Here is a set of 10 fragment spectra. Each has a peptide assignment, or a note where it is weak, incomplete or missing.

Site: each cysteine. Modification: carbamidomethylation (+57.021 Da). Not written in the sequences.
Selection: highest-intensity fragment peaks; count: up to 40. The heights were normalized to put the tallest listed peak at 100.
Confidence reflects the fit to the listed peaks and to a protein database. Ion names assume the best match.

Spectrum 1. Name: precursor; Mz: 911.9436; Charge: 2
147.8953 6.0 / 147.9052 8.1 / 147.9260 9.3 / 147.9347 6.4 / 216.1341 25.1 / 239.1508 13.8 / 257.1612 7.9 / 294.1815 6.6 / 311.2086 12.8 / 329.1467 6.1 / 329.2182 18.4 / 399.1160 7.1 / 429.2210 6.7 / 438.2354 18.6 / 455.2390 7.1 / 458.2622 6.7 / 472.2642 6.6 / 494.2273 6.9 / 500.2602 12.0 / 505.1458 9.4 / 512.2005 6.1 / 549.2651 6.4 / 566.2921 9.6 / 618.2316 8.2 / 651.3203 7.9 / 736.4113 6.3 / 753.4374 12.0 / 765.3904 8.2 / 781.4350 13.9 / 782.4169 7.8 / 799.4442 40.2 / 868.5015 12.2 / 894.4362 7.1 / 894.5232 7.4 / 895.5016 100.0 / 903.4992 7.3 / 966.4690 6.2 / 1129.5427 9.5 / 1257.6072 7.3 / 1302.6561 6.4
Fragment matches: {"216.1341": "b2", "311.2086": "b3-H2O", "329.1467": "internal-EAQ", "329.2182": "b3", "438.2354": "y4", "458.2622": "b4", "549.2651": "y5-NH3", "566.2921": "y5", "765.3904": "y7", "894.4362": "y8", "1129.5427": "b11", "1257.6072": "b12"}
Call: SKLEGDDLAEAQQKGSF
Assignment confidence: 0.99
PTMs: none; Intensity explained: 28%; Backbone bonds with an ion: 8 of 16; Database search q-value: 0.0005; Protein: Putative H/ACA ribonucleoprotein complex subunit 4 (dkc-1, O17919); Position in protein: 8-24; Precursor neutral mass: 1821.873 Da

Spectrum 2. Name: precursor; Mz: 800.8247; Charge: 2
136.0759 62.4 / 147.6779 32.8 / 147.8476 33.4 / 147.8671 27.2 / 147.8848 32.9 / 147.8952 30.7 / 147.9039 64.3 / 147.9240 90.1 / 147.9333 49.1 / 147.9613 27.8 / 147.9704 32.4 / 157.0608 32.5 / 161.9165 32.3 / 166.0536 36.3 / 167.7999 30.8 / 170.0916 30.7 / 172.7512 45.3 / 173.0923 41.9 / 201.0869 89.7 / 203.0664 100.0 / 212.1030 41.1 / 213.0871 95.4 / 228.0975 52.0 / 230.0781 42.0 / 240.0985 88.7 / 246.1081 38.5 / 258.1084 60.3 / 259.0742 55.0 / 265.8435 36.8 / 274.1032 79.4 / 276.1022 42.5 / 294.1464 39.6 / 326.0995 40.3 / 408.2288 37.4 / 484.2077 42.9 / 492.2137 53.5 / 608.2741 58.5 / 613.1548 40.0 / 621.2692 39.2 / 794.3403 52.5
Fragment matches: {"166.0536": "y1", "203.0664": "b2", "246.1081": "a3", "274.1032": "b3", "276.1022": "y2-H2O", "608.2741": "y5", "794.3403": "y7"}
Call: SDAEQEFADDAKQM(ox)
Assignment confidence: 0.55
Precursor neutral mass: 1599.635 Da

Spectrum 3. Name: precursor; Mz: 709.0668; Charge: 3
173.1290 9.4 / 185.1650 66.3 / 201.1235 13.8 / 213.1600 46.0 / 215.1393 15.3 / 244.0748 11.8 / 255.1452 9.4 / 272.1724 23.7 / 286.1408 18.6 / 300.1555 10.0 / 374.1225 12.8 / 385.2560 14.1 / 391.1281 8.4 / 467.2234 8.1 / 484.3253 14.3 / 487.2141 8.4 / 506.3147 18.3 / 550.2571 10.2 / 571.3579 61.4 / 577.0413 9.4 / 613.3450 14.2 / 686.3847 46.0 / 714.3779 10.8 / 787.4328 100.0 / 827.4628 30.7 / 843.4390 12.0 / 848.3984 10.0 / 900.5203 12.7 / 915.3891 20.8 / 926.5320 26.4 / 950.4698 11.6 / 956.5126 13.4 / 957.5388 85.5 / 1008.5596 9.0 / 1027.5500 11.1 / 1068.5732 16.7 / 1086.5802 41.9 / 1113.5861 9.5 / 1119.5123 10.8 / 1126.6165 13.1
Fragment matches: {"185.1650": "a2", "213.1600": "b2", "215.1393": "internal-LT", "255.1452": "y2-NH3", "272.1724": "y2", "300.1555": "internal-GEI", "385.2560": "y3", "484.3253": "y4", "571.3579": "y5", "613.3450": "b12++", "686.3847": "y6", "787.4328": "y7", "843.4390": "y16++", "900.5203": "y8", "926.5320": "b9", "957.5388": "y9", "1068.5732": "y10-H2O", "1086.5802": "y10"}
Call: VIVKKGDGEIEGLTDSVLPR
Assignment confidence: 0.99
PTMs: none; Intensity explained: 69%; Backbone bonds with an ion: 12 of 19; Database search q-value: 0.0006; Protein: Small ribosomal subunit protein eS6 (rps-6, Q9NEN6); Position in protein: 112-131; Precursor neutral mass: 2124.179 Da

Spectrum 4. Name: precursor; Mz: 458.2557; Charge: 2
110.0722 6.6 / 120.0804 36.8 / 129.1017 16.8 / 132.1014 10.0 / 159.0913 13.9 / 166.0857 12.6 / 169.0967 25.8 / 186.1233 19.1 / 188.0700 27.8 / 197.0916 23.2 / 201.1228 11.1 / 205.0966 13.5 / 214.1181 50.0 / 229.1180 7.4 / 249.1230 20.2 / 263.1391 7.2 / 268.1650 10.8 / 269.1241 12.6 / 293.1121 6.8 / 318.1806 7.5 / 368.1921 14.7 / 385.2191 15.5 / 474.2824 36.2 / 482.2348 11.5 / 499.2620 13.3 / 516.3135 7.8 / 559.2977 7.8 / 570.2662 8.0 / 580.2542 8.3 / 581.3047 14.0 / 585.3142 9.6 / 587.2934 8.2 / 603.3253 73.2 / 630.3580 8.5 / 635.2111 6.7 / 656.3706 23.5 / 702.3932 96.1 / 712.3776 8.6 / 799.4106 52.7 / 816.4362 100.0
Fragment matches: {"159.0913": "W immonium", "186.1233": "a2", "197.0916": "b2-NH3", "201.1228": "internal-VE-CO", "205.0966": "y1", "214.1181": "b2", "229.1180": "internal-VE", "318.1806": "y2", "385.2191": "internal-VER", "474.2824": "y3", "499.2620": "internal-NVER", "581.3047": "b5-NH3", "585.3142": "y4-H2O", "603.3253": "y4", "702.3932": "y5", "799.4106": "y6-NH3", "816.4362": "y6"}
Call: VNVERLW
Assignment confidence: 0.99
PTMs: none; Intensity explained: 64%; Backbone bonds with an ion: 6 of 6; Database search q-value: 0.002; Protein: Large ribosomal subunit protein uL15 (rpl-27a, Q9BKU5); Position in protein: 73-79; Precursor neutral mass: 914.497 Da

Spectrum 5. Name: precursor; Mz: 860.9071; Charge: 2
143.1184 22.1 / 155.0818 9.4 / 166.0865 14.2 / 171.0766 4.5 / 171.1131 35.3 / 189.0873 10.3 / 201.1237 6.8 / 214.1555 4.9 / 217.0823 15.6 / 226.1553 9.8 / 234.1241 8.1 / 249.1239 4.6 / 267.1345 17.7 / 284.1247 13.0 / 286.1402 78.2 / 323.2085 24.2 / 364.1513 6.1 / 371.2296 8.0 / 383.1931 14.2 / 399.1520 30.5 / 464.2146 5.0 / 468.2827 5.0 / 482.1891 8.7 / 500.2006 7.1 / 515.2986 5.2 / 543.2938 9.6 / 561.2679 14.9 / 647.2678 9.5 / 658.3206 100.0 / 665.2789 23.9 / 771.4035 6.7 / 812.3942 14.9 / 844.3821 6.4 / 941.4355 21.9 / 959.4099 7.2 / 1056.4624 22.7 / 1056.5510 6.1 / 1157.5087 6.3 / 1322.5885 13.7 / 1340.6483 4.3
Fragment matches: {"143.1184": "a2", "166.0865": "y1", "171.1131": "b2", "249.1239": "y2-H2O", "267.1345": "y2", "284.1247": "internal-PGE", "286.1402": "b3", "323.2085": "internal-PPK", "364.1513": "y3-H2O", "399.1520": "internal-DPGE", "464.2146": "internal-KGYD", "500.2006": "internal-PGEDT", "543.2938": "internal-PPKGY", "561.2679": "internal-PKGYD", "647.2678": "y6-H2O", "658.3206": "internal-PPKGYD", "665.2789": "y6", "1322.5885": "y12"}
Call: GLDLPPKGYDPGEDTF
Assignment confidence: 0.90
PTMs: none; Intensity explained: 67%; Backbone bonds with an ion: 6 of 15; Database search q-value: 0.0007; Protein: Probable aconitate hydratase, mitochondrial (aco-2, P34455); Position in protein: 526-541; Precursor neutral mass: 1719.800 Da

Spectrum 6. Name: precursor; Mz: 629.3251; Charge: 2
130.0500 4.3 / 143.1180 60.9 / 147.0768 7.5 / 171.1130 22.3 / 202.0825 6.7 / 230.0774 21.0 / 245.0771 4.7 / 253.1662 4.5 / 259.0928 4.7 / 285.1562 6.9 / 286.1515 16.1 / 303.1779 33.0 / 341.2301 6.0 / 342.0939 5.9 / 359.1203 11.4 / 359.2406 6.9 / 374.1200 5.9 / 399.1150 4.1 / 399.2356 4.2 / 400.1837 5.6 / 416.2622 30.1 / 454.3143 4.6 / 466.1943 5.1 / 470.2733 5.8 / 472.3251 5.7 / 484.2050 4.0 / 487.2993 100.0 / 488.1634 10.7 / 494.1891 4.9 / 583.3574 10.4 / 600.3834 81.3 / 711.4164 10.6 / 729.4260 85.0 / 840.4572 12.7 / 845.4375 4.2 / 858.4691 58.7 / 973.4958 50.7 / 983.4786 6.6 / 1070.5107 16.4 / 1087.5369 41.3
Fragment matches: {"130.0500": "y1-NH3", "143.1180": "a2", "147.0768": "y1", "171.1130": "b2", "202.0825": "internal-ND-CO", "230.0774": "internal-ND", "245.0771": "internal-DE", "259.0928": "internal-EE", "285.1562": "b3", "286.1515": "y2-NH3", "303.1779": "y2", "341.2301": "internal-ALR", "359.1203": "internal-NDE", "374.1200": "internal-DEE", "399.2356": "y3-NH3", "400.1837": "b4", "416.2622": "y3", "454.3143": "internal-IALR", "470.2733": "y4-NH3", "487.2993": "y4", "488.1634": "internal-NDEE", "583.3574": "y5-NH3", "600.3834": "y5", "711.4164": "y6-H2O", "729.4260": "y6", "840.4572": "y7-H2O", "858.4691": "y7", "973.4958": "y8", "1070.5107": "y9-NH3", "1087.5369": "y9"}
Call: GLNDEEIALRQ
Assignment confidence: 0.99
PTMs: none; Intensity explained: 93%; Backbone bonds with an ion: 9 of 10; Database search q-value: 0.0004; Protein: Isovaleryl-CoA dehydrogenase, mitochondrial (ivd-1, G5EEH6); Position in protein: 38-48; Precursor neutral mass: 1256.636 Da

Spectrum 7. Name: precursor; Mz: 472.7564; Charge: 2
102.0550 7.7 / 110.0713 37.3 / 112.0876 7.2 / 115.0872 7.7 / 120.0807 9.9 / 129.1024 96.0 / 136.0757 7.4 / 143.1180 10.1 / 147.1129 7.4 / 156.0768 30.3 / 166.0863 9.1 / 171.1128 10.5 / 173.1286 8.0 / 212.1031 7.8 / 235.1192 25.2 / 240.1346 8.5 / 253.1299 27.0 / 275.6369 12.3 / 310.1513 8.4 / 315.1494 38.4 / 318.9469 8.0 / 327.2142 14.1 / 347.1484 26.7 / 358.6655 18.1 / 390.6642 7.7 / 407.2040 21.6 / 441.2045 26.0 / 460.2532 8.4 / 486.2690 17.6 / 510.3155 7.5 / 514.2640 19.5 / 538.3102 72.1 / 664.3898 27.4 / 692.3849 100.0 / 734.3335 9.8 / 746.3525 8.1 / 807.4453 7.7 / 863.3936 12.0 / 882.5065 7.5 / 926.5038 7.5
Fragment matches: {"110.0713": "H immonium", "112.0876": "R-NH3 immonium", "143.1180": "a2", "156.0768": "y1", "171.1128": "b2", "212.1031": "internal-PN", "235.1192": "y2-H2O", "253.1299": "y2", "310.1513": "y3", "327.2142": "b3", "407.2040": "y4", "510.3155": "a5", "538.3102": "b5", "664.3898": "a7", "692.3849": "b7"}
Call: AVRPNPGPH
Assignment confidence: 0.99
PTMs: none; Intensity explained: 51%; Backbone bonds with an ion: 6 of 8; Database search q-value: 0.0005; Protein: Small ribosomal subunit protein eS4 (rps-4, Q9N3X2); Position in protein: 27-35; Precursor neutral mass: 943.498 Da

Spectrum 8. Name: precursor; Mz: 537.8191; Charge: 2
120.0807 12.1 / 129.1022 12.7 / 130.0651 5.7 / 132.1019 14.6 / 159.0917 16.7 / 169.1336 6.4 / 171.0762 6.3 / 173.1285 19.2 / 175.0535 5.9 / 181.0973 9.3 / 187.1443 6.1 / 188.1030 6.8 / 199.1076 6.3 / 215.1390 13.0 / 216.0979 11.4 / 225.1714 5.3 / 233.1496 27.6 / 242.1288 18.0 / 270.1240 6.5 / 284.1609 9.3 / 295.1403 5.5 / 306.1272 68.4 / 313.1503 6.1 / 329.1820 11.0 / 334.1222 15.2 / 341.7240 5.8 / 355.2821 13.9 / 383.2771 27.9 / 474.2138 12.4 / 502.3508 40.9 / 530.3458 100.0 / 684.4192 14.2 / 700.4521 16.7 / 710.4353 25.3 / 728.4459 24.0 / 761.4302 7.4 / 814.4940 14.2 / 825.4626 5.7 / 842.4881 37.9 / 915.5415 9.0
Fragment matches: {"120.0807": "F immonium", "132.1019": "y1", "181.0973": "internal-PT-H2O", "188.1030": "internal-TN-CO", "199.1076": "internal-PT", "215.1390": "y2-H2O", "216.0979": "internal-TN", "233.1496": "y2", "295.1403": "internal-PTN-H2O", "313.1503": "internal-PTN", "329.1820": "y3-H2O", "355.2821": "a3", "383.2771": "b3", "502.3508": "a4", "530.3458": "b4", "700.4521": "a6", "710.4353": "b6-H2O", "728.4459": "b6", "814.4940": "a7", "825.4626": "b7-NH3", "842.4881": "b7"}
Call: RIIFPTNTL
Assignment confidence: 0.99
PTMs: none; Intensity explained: 63%; Backbone bonds with an ion: 5 of 8; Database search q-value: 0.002; Protein: RRM domain-containing protein (hrpl-1, Q95QR5); Position in protein: 422-430; Precursor neutral mass: 1073.624 Da

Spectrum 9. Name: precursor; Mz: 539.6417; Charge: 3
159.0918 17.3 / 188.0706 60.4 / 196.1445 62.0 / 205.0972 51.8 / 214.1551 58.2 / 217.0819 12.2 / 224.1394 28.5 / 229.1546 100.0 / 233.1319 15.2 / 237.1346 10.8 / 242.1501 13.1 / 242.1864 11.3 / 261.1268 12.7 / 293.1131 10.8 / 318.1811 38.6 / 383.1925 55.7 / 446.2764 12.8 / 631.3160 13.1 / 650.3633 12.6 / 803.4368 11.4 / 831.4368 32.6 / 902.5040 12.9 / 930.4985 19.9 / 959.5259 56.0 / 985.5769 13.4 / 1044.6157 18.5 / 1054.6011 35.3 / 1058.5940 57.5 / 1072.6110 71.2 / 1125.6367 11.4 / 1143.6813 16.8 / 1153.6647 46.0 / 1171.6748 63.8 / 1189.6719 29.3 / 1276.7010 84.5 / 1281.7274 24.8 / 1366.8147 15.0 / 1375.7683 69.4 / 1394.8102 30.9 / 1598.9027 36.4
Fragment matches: {"159.0918": "W immonium", "205.0972": "y1", "214.1551": "a2", "224.1394": "b2-H2O", "242.1501": "b2", "318.1811": "y2", "446.2764": "y3", "1189.6719": "y10", "1276.7010": "y11", "1281.7274": "b12-H2O", "1375.7683": "y12", "1394.8102": "b13-H2O"}
Call: QIVSGSRDKSIKLW
Assignment confidence: 0.90
PTMs: none; Intensity explained: 34%; Backbone bonds with an ion: 6 of 13; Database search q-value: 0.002; Protein: Small ribosomal subunit protein RACK1 (rack-1, Q21215); Position in protein: 125-138; Precursor neutral mass: 1615.903 Da

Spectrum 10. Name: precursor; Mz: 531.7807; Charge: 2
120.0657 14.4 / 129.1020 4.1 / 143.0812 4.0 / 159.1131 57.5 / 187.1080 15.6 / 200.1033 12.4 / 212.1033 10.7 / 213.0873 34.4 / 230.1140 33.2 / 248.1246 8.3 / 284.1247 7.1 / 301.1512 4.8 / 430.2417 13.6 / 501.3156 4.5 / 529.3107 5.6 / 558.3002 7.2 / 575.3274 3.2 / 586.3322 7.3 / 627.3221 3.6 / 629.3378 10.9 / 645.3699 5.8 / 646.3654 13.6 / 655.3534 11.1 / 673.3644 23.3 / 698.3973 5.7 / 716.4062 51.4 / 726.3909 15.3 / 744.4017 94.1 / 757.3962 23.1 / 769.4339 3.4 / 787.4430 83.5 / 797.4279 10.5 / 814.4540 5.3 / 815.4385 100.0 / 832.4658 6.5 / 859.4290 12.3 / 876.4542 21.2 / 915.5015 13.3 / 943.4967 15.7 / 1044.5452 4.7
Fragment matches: {"120.0657": "y1", "143.0812": "internal-AA", "159.1131": "a2", "187.1080": "b2", "200.1033": "internal-AQ", "230.1140": "y2-H2O", "248.1246": "y2", "301.1512": "y3-H2O", "430.2417": "b4", "501.3156": "a5", "529.3107": "b5", "586.3322": "b6", "645.3699": "a7", "655.3534": "b7-H2O", "673.3644": "b7", "716.4062": "a8", "726.3909": "b8-H2O", "744.4017": "b8", "787.4430": "a9", "797.4279": "b9-H2O", "815.4385": "b9", "859.4290": "y9-NH3", "876.4542": "y9", "915.5015": "a10", "943.4967": "b10"}
Call: SVSRVGSAAQT
Assignment confidence: 0.99
PTMs: none; Intensity explained: 82%; Backbone bonds with an ion: 8 of 10; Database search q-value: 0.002; Protein: ATP synthase subunit alpha, mitochondrial (atp-1, Q9XXK1); Position in protein: 398-408; Precursor neutral mass: 1061.547 Da

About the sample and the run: The biological material was derived from Caenorhabditis elegans. Proteolytic enzyme: chymotrypsin.